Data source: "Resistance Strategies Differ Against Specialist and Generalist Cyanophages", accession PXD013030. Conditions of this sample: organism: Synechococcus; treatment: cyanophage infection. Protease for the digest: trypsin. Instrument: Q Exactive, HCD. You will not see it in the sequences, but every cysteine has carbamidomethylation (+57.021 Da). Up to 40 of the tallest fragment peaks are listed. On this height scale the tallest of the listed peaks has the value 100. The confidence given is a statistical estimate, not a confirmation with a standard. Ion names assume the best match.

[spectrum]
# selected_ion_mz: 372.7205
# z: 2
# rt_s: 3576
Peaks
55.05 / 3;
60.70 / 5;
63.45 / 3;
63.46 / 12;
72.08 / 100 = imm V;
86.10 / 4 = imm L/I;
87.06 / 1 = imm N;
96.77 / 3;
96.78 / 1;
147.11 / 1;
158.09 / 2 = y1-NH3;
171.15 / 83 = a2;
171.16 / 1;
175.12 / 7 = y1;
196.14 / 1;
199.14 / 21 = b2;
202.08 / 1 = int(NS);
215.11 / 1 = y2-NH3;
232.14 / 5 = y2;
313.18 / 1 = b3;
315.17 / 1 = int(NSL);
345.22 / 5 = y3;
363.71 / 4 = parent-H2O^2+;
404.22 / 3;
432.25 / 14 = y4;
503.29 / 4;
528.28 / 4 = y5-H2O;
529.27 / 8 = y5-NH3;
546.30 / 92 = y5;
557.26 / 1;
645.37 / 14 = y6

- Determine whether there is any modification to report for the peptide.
  None.

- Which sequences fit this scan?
  #1 VVNSLGR: very strong